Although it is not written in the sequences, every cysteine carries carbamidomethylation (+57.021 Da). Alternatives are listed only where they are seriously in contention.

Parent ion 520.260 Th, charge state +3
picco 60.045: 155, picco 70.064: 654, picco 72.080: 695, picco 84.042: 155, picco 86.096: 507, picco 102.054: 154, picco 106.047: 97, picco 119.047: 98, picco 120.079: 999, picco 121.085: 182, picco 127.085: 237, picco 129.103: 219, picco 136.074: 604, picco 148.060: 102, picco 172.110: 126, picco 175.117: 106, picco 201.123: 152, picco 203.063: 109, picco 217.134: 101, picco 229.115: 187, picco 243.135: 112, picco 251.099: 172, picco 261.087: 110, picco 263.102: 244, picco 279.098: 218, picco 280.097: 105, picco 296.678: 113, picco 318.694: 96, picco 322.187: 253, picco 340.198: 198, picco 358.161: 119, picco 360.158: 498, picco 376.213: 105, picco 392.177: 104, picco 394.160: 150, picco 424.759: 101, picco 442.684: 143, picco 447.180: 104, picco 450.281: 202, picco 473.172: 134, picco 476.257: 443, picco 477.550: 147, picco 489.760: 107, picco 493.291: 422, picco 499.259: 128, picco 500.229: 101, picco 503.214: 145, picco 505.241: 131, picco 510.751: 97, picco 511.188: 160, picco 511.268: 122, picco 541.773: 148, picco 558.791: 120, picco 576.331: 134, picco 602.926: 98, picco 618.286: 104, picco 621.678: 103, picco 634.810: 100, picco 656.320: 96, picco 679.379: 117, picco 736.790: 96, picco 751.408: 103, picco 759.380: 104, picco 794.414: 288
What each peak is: 175.117 [y1 +R] | 322.187 [y2 +F] | 493.291 [y3 +K[+43.0058]] | 296.678 [y4++ +V] | 679.379 [y5 +S] | 340.198 [y5++] | 794.414 [y6 +D] | 279.098 [b2 +YD] | 392.177 [b3 +L] | 618.286 [b5 +EP] | 476.257 [y3-NH3] | 511.268 [y8-NH3++] | 261.087 [b2-H2O] | 503.214 [b4-H2O] | 251.099 [a2] | 243.135 [int. LE] | 263.102 [int. FD] | 358.161 [int. DLE] | 60.045 [immonium S] | 70.064 [immonium P] | 72.080 [immonium V] | 86.096 [immonium L/I] | 102.054 [immonium E] | 120.079 [immonium F] | 136.074 [immonium Y]
Proposed sequence: YDLEPFDSVK[+43.0058]FR, probability 90%
Elemental formula: C72H103N17O22; Calculated mass: 1557.7464 Da; Intensity explained: 57%; Backbone bonds with an ion: 9 of 11; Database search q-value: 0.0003; Protein match: ABC-type dipeptide/oligopeptide/nickel transport system, substrate binding protein (dppA, I3R7C1); Location: 311-322; Taxon: Haloferax mediterranei; Residues whose order the peaks leave open: Y1-D2, E4-P5

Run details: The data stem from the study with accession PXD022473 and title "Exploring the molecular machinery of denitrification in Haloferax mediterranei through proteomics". Biological source: Haloferax mediterranei ATCC 33500. Experimental condition: strain: R-4 (ATCC 33500); material: membrane fraction (detergent micelles); genotype: wild type; treatment: anaerobic with 50 mM nitrate (denitrifying); time: 6 days anaerobic incubation; medium: 20% salt water with 0.5% yeast extract; extract: Triton X-100 solubilised membrane proteins; method: reversed-phase peptide LC, positive ESI QTOF, Auto MS/MS. Protein digestion was performed with trypsin. Ions fragmented via CID.